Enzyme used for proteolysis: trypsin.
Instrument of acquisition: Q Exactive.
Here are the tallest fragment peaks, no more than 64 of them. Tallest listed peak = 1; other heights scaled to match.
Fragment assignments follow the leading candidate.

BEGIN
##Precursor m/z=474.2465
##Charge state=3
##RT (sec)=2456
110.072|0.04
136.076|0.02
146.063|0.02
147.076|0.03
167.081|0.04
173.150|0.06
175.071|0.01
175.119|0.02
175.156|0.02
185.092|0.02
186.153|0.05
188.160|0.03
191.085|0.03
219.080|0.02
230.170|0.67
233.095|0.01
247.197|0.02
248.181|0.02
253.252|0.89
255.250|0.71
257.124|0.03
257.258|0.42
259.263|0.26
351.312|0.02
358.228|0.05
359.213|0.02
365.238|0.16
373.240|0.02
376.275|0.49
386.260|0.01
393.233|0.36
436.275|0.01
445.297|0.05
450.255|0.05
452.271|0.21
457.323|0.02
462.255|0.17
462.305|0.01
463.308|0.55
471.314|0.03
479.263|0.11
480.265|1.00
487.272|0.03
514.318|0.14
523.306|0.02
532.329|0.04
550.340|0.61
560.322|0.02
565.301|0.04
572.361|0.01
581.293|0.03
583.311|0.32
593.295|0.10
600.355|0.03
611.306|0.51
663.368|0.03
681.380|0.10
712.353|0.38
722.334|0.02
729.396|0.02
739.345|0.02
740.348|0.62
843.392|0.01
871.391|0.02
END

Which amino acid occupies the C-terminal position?
That is lysine (K).

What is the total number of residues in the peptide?
Its length is 8 residues.

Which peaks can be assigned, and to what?
y1 376.275 | y2 463.308 | y3 550.340 | y4 681.380 | b1 393.233 | b2 480.265 | b3 611.306 | b4 740.348 | b5 871.391 | y2-H2O 445.297 | y3-H2O 532.329 | y4-H2O 663.368 | b2-H2O 462.255 | b3-H2O 593.295 | b4-H2O 722.334 | a1 365.238 | a2 452.271 | a3 583.311 | a4 712.353 | a5 843.392 | int. SS-CO 147.076 | int. SS 175.071 | int. SM-CO 191.085 | int. SM 219.080 | Imm-Y 136.076 | cleaved tag 230.170

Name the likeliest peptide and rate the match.
(tmt)-YSMEMSSK(tmt)
Confidence: 99%
Next best: none close

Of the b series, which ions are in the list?
b1, b2, b3, b4 and b5.